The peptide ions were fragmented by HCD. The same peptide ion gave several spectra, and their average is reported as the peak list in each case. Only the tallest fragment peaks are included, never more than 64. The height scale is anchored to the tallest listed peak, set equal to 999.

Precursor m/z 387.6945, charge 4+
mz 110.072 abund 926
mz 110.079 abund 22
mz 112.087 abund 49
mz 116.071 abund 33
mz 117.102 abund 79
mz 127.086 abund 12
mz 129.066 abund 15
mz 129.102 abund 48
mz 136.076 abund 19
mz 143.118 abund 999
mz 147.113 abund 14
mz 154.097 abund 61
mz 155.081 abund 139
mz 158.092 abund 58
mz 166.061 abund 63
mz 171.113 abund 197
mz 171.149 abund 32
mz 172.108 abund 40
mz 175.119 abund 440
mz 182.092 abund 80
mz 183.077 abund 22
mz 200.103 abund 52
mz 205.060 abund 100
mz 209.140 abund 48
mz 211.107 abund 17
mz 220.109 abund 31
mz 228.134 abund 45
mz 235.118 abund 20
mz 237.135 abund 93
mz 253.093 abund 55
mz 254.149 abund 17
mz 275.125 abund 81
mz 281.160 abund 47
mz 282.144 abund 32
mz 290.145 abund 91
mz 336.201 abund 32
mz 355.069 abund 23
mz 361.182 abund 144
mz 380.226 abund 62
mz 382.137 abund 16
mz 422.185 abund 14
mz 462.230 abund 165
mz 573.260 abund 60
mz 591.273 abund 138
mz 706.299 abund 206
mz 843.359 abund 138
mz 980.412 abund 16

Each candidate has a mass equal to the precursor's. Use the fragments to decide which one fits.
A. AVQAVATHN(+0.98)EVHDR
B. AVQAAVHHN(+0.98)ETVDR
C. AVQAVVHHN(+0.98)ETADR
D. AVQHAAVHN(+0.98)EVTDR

Answer: C
b and y ion matches: 3 for A, 3 for B, 10 for C and 3 for D.

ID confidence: secure
Interpreted peaks:
110.072	H immonium
112.087	R-NH3 immonium
143.118	a2
158.092	y1-NH3
171.113	b2
172.108	int. QA-CO
175.119	y1
200.103	int. QA
209.140	int. VH-CO
228.134	int. VQ
237.135	int. VH
253.093	int. HN(+0.98)
275.125	int. HH
281.160	b3-H2O
282.144	b3-NH3
290.145	y2
336.201	int. VVH
361.182	y3
382.137	int. HN(+0.98)E
422.185	y7²⁺
462.230	y4
573.260	y5-H2O
591.273	y5
706.299	y6
843.359	y7
980.412	y8